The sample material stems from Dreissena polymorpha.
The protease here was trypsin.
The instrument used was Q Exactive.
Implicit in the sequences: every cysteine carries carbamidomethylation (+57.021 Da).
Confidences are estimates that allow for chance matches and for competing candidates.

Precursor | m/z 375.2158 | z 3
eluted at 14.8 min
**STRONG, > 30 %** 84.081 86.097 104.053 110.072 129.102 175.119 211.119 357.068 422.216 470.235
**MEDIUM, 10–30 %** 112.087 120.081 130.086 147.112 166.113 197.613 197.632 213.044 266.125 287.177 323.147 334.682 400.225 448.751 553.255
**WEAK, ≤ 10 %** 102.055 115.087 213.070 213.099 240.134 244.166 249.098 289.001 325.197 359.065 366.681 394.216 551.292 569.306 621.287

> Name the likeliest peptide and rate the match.
ARPPELERR [0.99]

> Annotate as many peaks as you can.
175.119 [y1], 166.113 [y2^2], 287.177 [y4^2], 400.225 [y6^2], 448.751 [y7^2], 325.197 [b3], 551.292 [b5], 211.119 [b2-17], 86.097 [Imm-L/I], 102.055 [Imm-E], 112.087 [Imm-R-17]

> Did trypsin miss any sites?
1, located after R8.

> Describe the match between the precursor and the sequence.
Taking 375.2159 as the calculated m/z, the error equals -0.2 ppm.